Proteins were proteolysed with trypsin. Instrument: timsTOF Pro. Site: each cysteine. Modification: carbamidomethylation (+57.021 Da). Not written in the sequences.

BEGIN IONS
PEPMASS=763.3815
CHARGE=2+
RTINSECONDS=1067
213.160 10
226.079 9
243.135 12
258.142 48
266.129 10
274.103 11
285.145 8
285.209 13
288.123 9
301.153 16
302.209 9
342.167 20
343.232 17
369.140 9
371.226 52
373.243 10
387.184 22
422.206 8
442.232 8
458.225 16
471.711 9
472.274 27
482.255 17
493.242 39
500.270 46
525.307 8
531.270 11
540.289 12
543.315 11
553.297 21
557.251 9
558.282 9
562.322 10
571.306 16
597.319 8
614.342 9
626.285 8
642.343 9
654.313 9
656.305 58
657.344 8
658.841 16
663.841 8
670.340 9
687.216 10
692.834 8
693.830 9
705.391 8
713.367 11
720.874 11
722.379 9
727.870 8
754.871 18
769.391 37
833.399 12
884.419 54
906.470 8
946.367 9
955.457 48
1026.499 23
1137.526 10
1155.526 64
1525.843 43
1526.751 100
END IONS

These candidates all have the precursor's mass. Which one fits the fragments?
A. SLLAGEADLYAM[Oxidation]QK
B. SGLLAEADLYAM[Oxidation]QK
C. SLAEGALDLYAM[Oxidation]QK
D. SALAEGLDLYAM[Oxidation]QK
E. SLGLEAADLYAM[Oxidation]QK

Choice E, SLGLEAADLYAM[Oxidation]QK. Matched b and y ions stand at 8 for A, 11 for B, 7 for C, 6 for D and 13 for E.

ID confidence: 0.99
What each peak is: 243.135 = int(LE); 258.142 = b3; 343.232 = a4; 371.226 = b4; 422.206 = y3; 472.274 = a5; 482.255 = b5-18; 493.242 = y4; 500.270 = b5; 543.315 = a6; 553.297 = b6-18; 571.306 = b6; 642.343 = b7; 654.313 = y12-18^2; 656.305 = y5; 705.391 = y6-64; 754.871 = precursor-17^2; 769.391 = y6; 884.419 = y7; 955.457 = y8; 1026.499 = y9; 1137.526 = y10-18; 1155.526 = y10